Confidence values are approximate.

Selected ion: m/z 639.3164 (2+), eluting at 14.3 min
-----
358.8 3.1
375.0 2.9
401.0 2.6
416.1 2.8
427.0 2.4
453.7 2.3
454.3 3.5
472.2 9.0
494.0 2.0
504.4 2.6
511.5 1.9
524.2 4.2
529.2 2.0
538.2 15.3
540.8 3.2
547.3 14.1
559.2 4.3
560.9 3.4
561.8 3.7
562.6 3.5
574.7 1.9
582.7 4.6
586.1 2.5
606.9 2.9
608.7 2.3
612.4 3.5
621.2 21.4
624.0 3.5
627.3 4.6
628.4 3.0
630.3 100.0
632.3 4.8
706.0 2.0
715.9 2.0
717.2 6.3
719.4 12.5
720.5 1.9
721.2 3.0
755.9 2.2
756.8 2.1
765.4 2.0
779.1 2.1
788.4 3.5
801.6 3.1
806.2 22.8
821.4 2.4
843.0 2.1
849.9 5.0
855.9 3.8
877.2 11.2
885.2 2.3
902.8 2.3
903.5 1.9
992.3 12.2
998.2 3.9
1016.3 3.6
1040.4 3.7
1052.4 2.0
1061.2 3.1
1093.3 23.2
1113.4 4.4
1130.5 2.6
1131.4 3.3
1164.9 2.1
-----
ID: LATDASSAGEIDK
Confidence in the match: confident
Alternative assignments: none
Mods: none; Chemical formula: C52H88N14O23; Matched intensity: 63%; Protein's organism: Akkermansia muciniphila; Neutral mass: 1276.618 Da
Peak identities: 630.3 prec-18^2; 1093.3 y11; 806.2 y8; 538.2 y11-18^2; 547.3 y11^2; 719.4 y7; 992.3 y10; 877.2 y9; 472.2 b5; 717.2 b8; 632.3 y6; 1113.4 b12-18; 559.2 b6; 1016.3 b11; 1131.4 b12; 375.0 y3; 401.0 b4; 885.2 b10-18; 720.5 y7 13C

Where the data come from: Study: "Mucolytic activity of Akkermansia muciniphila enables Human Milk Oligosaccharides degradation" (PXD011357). The origin of the sample is Akkermansia muciniphila ATCC BAA-835. Experimental condition: strain: Muc T (ATCC BAA-835); material: cells; genotype: wild type; medium: basal medium with 0.5% purified mucin; time: 15 h. Proteolysis was carried out with trypsin. Instrument and fragmentation method: LTQ Orbitrap, CID. Expect fragment mass errors of up to 0.5 m/z.